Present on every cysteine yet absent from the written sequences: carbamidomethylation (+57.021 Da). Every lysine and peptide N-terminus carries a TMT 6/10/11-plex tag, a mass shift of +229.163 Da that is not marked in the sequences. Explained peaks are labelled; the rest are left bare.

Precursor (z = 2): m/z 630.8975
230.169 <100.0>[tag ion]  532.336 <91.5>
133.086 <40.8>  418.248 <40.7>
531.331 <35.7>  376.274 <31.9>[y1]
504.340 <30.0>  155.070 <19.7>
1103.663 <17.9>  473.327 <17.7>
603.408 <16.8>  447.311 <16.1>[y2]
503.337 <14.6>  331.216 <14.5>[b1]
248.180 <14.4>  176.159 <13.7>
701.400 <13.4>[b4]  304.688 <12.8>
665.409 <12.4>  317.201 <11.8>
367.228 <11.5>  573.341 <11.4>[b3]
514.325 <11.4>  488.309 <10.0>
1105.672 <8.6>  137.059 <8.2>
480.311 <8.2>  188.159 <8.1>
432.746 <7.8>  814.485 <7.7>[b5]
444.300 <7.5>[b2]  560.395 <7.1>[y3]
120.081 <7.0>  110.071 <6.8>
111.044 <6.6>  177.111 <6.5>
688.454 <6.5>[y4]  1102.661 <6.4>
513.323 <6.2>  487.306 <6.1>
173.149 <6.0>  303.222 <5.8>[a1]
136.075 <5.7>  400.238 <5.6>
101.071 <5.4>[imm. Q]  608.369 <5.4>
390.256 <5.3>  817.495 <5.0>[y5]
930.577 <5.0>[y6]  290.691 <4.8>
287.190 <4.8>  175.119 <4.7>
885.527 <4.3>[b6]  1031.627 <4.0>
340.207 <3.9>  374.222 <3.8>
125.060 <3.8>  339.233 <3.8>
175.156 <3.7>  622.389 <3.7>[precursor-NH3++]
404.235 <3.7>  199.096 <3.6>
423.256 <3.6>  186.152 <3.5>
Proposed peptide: TLEQLAK
Reliability: very strong, 98%
Calculated monoisotopic mass: 1259.7855 Da
Precursor error: -4.0 ppm
Intensity explained: 29%
Cleavages seen: 6 of 6
Observed mass: 1259.780 Da

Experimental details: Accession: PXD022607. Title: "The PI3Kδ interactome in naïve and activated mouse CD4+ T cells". Biological source: Mus musculus. The sample: material: CD4+ T cell blasts; extract: streptavidin affinity purification; mixed: p110δ-AviTag vs control pull-down, unstimulated vs TCR-stimulated. The peptides come from proteins digested with trypsin. Acquisition details: instrument Q Exactive Plus, fragmentation HCD.